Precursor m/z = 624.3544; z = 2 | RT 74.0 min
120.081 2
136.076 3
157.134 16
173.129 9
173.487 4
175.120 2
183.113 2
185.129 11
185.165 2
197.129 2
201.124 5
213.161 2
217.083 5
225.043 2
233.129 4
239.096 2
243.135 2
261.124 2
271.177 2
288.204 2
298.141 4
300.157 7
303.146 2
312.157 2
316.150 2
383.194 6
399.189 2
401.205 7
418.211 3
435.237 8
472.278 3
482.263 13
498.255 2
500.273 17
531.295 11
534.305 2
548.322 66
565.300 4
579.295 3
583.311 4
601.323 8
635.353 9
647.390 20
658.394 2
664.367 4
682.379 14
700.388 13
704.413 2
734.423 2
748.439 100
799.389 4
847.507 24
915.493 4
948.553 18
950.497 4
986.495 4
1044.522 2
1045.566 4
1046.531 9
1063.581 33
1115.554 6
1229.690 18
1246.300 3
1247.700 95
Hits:
  ALDTVTVPYRL	99%
Modifications: none; Matched intensity: 82%; Observed mass: 1246.694 Da; Order not fixed by the main ion series: A1-L2, P8-Y9, R10-L11
Peak identities:
- Y immonium, 136.076
- a2+, 157.134
- int. TV-CO, 173.129
- int. TV-H2O, 183.113
- b2+, 185.129
- int. VP, 197.129
- int. TV, 201.124
- int. DT, 217.083
- int. PY-CO, 233.129
- int. PY, 261.124
- y2-NH3+, 271.177
- y2+, 288.204
- int. DTV-H2O, 298.141
- b3+, 300.157
- int. DTV, 316.150
- b4-H2O+, 383.194
- b4+, 401.205
- a5+, 472.278
- b5-H2O+, 482.263
- b5+, 500.273
- y4-NH3+, 531.295
- y4+, 548.322
- b6-H2O+, 583.311
- b6+, 601.323
- y5+, 647.390
- b7-H2O+, 682.379
- b7+, 700.388
- y6+, 748.439
- y7+, 847.507
- y8+, 948.553
- y9-H2O+, 1045.566
- y9+, 1063.581
- precursor+, 1247.700

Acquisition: The sample analysed here came from Homo sapiens. Sample conditions: run type: fraction series; strain: SK-N-MC expressing HLA-A*02:01; material: cells; health: Ewing sarcoma; treatment: untreated; extract: HLA class I peptides (bb7.2 immunoprecipitation); fraction: 5. Data were acquired on peptides that had not been treated with a protease. Instrument: Orbitrap Fusion.